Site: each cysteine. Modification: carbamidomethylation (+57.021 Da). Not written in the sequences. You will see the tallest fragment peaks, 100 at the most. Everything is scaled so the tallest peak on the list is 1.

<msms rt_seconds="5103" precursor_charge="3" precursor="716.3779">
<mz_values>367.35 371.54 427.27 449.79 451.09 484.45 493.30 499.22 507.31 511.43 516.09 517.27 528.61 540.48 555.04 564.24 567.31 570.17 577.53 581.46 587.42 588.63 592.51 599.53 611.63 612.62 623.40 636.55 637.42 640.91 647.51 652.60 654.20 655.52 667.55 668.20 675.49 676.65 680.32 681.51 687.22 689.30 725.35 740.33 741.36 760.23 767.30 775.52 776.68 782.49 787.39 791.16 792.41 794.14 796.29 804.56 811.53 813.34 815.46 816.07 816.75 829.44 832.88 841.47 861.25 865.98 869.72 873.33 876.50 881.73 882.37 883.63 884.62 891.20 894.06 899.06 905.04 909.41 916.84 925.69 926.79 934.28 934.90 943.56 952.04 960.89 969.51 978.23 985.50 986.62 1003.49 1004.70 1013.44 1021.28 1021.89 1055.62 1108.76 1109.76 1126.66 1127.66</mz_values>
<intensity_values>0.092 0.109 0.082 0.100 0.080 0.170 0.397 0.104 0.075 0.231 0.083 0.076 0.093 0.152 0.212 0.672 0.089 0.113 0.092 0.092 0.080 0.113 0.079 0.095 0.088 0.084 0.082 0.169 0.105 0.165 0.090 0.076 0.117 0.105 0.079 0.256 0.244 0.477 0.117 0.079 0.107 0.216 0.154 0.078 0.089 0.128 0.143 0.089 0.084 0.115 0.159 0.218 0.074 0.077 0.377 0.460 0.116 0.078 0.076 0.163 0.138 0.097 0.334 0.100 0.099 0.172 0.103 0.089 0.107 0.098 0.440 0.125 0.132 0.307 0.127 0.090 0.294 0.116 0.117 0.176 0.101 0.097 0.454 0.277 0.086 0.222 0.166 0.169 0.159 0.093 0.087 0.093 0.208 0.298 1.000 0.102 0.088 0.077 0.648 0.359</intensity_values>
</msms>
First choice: LLISLAKDSNAPGAAGTTVSSSS [0.99]
Molecular formula: C90H155N25O35 | Theoretical neutral mass: 2146.1117 Da | Precursor mass error: +0.1 ppm | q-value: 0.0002 | Species: Schizosaccharomyces pombe | Neutral mass: 2146.112 Da | Order not shown by the fragments: I3-S4, A6-N10, P12-G13
Matched peaks: 427.27 is b4; 564.24 is b11 2+; 567.31 is y6; 640.91 is b13 2+; 667.55 is b14-H2O 2+; 668.20 is y7; 676.65 is b14 2+; 725.35 is y8; 740.33 is b16 2+; 791.16 is b17 2+; 796.29 is y9; 804.56 is y18 2+; 841.47 is b18 2+; 891.20 is b19 2+; 934.90 is b20 2+; 960.89 is y21 2+; 978.23 is b21 2+; 1021.89 is b22 2+; 1055.62 is b10; 1126.66 is b11; 1127.66 is b11 M+1

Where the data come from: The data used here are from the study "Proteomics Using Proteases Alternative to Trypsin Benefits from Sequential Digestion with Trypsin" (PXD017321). This one is from Schizosaccharomyces pombe OY26. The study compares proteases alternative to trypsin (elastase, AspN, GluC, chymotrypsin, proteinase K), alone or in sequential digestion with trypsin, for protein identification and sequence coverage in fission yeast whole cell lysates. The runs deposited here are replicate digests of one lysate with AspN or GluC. Sample conditions: strain: oy26; material: whole cell lysate; extract: in-gel digest with GluC. Peptides were produced with Glu-C as the protease. Instrument used: LTQ Orbitrap Elite. Fragmentation used: CID. Fragment m/z values are accurate only to about 0.5.